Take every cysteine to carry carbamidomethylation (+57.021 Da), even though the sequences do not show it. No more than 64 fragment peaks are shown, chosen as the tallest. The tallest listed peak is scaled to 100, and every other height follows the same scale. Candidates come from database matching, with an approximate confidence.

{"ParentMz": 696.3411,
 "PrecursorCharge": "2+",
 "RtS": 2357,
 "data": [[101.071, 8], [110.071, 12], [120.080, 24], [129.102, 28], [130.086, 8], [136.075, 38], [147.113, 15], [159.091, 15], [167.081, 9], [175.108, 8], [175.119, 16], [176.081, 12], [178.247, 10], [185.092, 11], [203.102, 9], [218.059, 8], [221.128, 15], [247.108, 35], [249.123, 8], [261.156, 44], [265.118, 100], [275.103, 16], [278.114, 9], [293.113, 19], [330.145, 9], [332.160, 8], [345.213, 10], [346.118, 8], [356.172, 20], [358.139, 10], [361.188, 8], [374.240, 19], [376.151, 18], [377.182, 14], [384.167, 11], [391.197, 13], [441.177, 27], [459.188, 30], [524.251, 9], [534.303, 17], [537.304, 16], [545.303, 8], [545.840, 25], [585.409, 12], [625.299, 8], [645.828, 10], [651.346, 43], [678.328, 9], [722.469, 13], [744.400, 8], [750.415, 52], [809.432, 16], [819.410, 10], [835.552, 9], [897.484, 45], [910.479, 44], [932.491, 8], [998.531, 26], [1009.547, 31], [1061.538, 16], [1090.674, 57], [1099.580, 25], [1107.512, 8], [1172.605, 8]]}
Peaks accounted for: 147.113: y1 +K, 261.156: y2 +N, 374.240: y3 +I, 537.304: y4 +Y, 651.346: y5 +N, 750.415: y6 +V, 897.484: y7 +F, 998.531: y8 +T, 1099.580: y9 +T, 293.113: b2 +EY, 129.102: y1-H2O, 130.086: y1-NH3, 275.103: b2-H2O, 376.151: b3-H2O, 265.118: a2, 175.108: int. TT-CO, 185.092: int. TT-H2O, 203.102: int. TT, 221.128: int. TF-CO, 249.123: int. TF, 278.114: int. NY, 361.188: int. FVN, 377.182: int. VNY, 391.197: int. NYI, 524.251: int. FVNY, 120.080: immonium F, 136.075: immonium Y
Potential peptides:
  EYTTFVNYINK - good, 90%
Calculated mass: 1390.6769 Da; Intensity explained: 53%; Cleavages seen: 9 of 10; Organism: Prevotella intermedia; Residues the ladder does not order: E1-Y2

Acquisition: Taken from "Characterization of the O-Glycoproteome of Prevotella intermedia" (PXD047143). Source organism: Prevotella intermedia ATCC 25611 = DSM 20706. Sample conditions: strain: ATCC 25611. The enzyme used for digestion was trypsin. The spectra were recorded on Orbitrap Fusion Lumos.